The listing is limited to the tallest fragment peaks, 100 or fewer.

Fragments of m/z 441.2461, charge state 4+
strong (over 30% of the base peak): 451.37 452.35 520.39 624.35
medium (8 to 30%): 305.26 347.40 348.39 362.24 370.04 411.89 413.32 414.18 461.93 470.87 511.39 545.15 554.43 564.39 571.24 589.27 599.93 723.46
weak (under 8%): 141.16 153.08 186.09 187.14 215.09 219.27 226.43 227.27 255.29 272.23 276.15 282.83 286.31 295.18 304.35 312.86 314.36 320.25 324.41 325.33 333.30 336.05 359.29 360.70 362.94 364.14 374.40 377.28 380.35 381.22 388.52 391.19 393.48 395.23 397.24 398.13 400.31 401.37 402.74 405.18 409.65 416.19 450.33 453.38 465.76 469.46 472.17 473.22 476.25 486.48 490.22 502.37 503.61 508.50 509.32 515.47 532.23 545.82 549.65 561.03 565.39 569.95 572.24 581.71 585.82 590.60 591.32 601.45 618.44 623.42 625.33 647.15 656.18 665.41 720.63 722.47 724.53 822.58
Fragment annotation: 451.37 y1 +K[+304.2054]; 564.39 y2 +L; 665.41 y3 +T; 413.32 y4^2 +C[+57.0215]; 470.87 y5^2 +D; 520.39 y6^2 +V; 509.32 b2 +[+304.2054]-FG; 624.35 b3 +D; 723.46 b4 +V; 362.24 b4^2; 822.58 b5 +V; 411.89 b5^2; 599.93 b8^2 +DC[+57.0215]T; 461.93 y5-H2O^2; 511.39 y6-H2O^2; 565.39 y2+i; 625.33 b3+i; 724.53 b4+i
Putative peptide: [+304.2054]-FGDVVDC[+57.0215]TLK[+304.2054] - almost certain, 99%
Modifications: an iTRAQ 8-plex tag on the N-terminus, carbamidomethylation on C7 and an iTRAQ 8-plex tag on K10
Elemental formula: C64[13C]14H128N18[15N]2O23S
Intensity explained: 50%
Stretches of unproven order: F1-G2

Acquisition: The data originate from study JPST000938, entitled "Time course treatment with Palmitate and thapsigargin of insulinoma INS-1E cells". Source species: Rattus rattus. Sample conditions: material: INS-1E insulinoma cells; strain: INS-1E. The digest was prepared with trypsin. How were the spectra acquired? On LTQ Orbitrap Velos, using CID. Expect fragment mass errors of up to 0.5 m/z.